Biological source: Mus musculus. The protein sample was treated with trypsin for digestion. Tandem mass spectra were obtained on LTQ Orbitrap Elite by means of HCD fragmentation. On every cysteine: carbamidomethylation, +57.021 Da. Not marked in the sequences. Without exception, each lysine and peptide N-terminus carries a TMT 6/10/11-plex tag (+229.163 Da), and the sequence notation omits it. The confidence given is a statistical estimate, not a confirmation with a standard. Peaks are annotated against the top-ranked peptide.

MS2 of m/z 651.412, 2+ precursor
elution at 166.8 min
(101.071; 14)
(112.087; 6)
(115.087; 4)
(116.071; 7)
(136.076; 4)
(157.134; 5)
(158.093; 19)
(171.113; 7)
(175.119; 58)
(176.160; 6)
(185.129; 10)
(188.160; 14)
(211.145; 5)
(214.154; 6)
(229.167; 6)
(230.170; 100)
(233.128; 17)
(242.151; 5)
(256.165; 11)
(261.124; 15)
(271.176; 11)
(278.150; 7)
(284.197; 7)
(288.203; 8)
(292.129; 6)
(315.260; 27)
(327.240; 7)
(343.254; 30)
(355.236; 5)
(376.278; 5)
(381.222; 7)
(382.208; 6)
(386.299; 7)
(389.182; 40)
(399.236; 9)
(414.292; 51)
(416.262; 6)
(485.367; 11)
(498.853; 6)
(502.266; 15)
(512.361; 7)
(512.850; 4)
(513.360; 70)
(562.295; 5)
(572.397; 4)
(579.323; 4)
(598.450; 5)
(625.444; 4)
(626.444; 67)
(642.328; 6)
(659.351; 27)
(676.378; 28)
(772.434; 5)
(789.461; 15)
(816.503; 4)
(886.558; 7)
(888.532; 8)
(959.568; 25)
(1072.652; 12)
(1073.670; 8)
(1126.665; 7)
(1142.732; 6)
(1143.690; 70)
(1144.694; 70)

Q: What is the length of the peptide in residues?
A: Residue count: 9.

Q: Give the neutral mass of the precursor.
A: First m/z − 1.00728, then × 2: 1300.809 Da.

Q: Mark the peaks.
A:
- immonium Q, 101.071
- immonium R-17, 112.087
- immonium Y, 136.076
- y1-17, 158.093
- internal AV, 171.113
- y1, 175.119
- internal LP, 211.145
- internal QL-28, 214.154
- cleaved tag, 230.170
- internal PY-28, 233.128
- internal QL, 242.151
- internal PY, 261.124
- y2-17, 271.176
- internal AVL, 284.197
- y2, 288.203
- internal YQ, 292.129
- a1, 315.260
- b1, 343.254
- a2, 386.299
- internal PYQ, 389.182
- y3-17, 399.236
- b2, 414.292
- y3, 416.262
- a3, 485.367
- internal LPYQ, 502.266
- b3, 513.360
- y4-17, 562.295
- y4, 579.323
- a4, 598.450
- b4, 626.444
- y5-17, 659.351
- y5, 676.378
- y6-17, 772.434
- y6, 789.461
- b6, 886.558
- y7, 888.532
- y8, 959.568

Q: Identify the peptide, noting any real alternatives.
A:
* LAVLPYQLR 0.99

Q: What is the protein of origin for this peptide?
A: RNA-binding protein NOB1 (Nob1, Q8BW10), residues 46 to 54.

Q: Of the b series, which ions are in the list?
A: b1, b2, b3, b4 and b6.